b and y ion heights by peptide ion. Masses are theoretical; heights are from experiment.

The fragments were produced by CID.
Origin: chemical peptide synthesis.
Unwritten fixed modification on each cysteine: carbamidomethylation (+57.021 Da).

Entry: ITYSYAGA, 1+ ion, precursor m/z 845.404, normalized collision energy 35
378.202:6% [b3]
381.177:8% [y4]
465.234:8% [b4]
468.209:20% [y5]
628.298:41% [b5]
631.272:35% [y6]
699.335:100% [b6]
732.320:4% [y7]
756.356:39% [b7]

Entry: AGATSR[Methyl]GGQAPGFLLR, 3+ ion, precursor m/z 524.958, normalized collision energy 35
200.103:2% [b3]
288.203:2% [y2]
301.151:2% [b4]
336.675:2% [b8²⁺]
351.719:100% [y6²⁺]
387.237:11% [y7²⁺]
388.183:5% [b5]
400.704:13% [b9²⁺]
401.287:7% [y3]
436.223:52% [b10²⁺]
451.266:3% [y8²⁺]
479.777:2% [y9²⁺]
484.749:6% [b11²⁺]
508.288:5% [y10²⁺]
513.260:22% [b12²⁺]
548.355:5% [y4]
558.299:3% [b6]
586.794:2% [b13²⁺]
593.346:3% [y11²⁺]
605.377:10% [y5]
615.321:2% [b7]
636.862:16% [y12²⁺]
643.336:3% [b14²⁺]
672.342:3% [b8]
687.386:24% [y13²⁺]
699.878:2% [b15²⁺]
702.430:81% [y6]
722.905:13% [y14²⁺]
751.415:4% [y15²⁺]
773.467:8% [y7]
800.401:6% [b9]
871.438:28% [b10]

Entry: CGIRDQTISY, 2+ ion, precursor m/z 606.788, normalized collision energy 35
182.081:6% [y1]
269.113:54% [y2]
331.143:3% [b3]
382.197:4% [y3]
416.193:9% [b7²⁺]
441.719:3% [y7²⁺]
472.735:21% [b8²⁺]
483.245:4% [y4]
487.245:4% [b4]
498.261:7% [y8²⁺]
516.251:53% [b9²⁺]
526.772:1% [y9²⁺]
730.330:9% [b6]
831.378:16% [b7]
882.432:4% [y7]
944.462:100% [b8]
1031.494:6% [b9]

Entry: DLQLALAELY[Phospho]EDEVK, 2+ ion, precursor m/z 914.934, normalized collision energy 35
357.177:12% [b3]
375.224:3% [y3]
470.261:9% [b4]
490.251:5% [y4]
541.298:31% [b5]
588.247:1% [y9²⁺]
619.293:26% [y5]
654.382:46% [b6]
680.308:3% [y11²⁺]
725.419:61% [b7]
736.850:2% [y12²⁺]
800.879:11% [y13²⁺]
854.462:48% [b8]
857.421:5% [y14²⁺]
862.323:100% [y6]
967.546:51% [b9]
975.407:45% [y7]
1104.450:18% [y8]
1175.487:79% [y9]
1210.576:17% [b10]
1288.571:41% [y10]
1339.618:8% [b11]
1359.608:22% [y11]
1454.645:6% [b12]
1472.692:9% [y12]
1583.688:10% [b13]
1682.756:16% [b14]

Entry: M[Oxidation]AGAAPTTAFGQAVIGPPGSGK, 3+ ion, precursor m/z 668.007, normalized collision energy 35
219.080:9% [b2]
271.650:2% [y6²⁺]
276.101:13% [b3]
300.161:4% [y7²⁺]
347.138:13% [b4]
348.188:4% [y4]
356.703:4% [y8²⁺]
406.237:6% [y9²⁺]
418.175:34% [b5]
445.241:4% [y5]
505.785:6% [y11²⁺]
515.228:6% [b6]
534.296:11% [y12²⁺]
542.293:89% [y6]
599.315:100% [y7]
607.830:15% [y13²⁺]
616.276:17% [b7]
643.349:21% [y14²⁺]
693.872:15% [y15²⁺]
712.399:47% [y8]
717.324:11% [b8]
744.396:4% [y16²⁺]
788.361:26% [b9]
792.923:19% [y17²⁺]
811.467:17% [y9]
828.441:34% [y18²⁺]
863.960:17% [y19²⁺]
882.504:9% [y10]
892.471:66% [y20²⁺]
935.429:9% [b10]
992.451:6% [b11]
1010.563:6% [y11]
1067.584:2% [y12]
1120.509:9% [b12]
1191.546:28% [b13]
1290.615:9% [b14]
1460.720:4% [b16]

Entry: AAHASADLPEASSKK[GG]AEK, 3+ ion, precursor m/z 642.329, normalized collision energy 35
280.140:7% [b3]
351.178:4% [b4]
417.709:1% [b9²⁺]
438.210:2% [b5]
446.248:2% [y7²⁺]
482.230:7% [b10²⁺]
509.247:2% [b6]
517.749:2% [b11²⁺]
546.288:1% [y9²⁺]
561.265:1% [b12²⁺]
589.330:17% [y4]
594.815:100% [y10²⁺]
604.781:8% [b13²⁺]
624.274:19% [b7]
651.357:6% [y11²⁺]
708.870:6% [y12²⁺]
717.425:2% [y5]
737.358:5% [b8]
744.389:8% [y13²⁺]
787.905:31% [y14²⁺]
789.897:2% [b15²⁺]
804.457:2% [y6]
823.423:18% [y15²⁺]
825.416:2% [b16²⁺]
889.937:6% [b17²⁺]
891.489:4% [y7]
891.953:4% [y16²⁺]
962.527:2% [y8]
963.453:3% [b10]
1188.622:2% [y10]

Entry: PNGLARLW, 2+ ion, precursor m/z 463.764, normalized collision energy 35
205.097:25% [y1]
212.103:30% [b2]
269.124:14% [b3]
305.177:7% [b6²⁺]
318.181:9% [y2]
329.705:2% [y5²⁺]
358.216:2% [y6²⁺]
361.719:14% [b7²⁺]
382.208:15% [b4]
415.238:5% [y7²⁺]
453.246:6% [b5]
474.282:21% [y3]
545.319:100% [y4]
609.347:8% [b6]
658.404:21% [y5]
715.425:93% [y6]
722.431:16% [b7]
829.468:21% [y7]

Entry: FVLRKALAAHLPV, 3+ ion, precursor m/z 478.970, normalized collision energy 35
215.139:29% [y2]
247.144:2% [b2]
328.223:3% [y3]
358.234:2% [b6²⁺]
414.776:2% [b7²⁺]
536.319:1% [y5]
554.343:13% [b10²⁺]
594.882:12% [y11²⁺]
607.356:2% [y6]
610.885:100% [b11²⁺]
644.424:2% [b5]
659.411:1% [b12²⁺]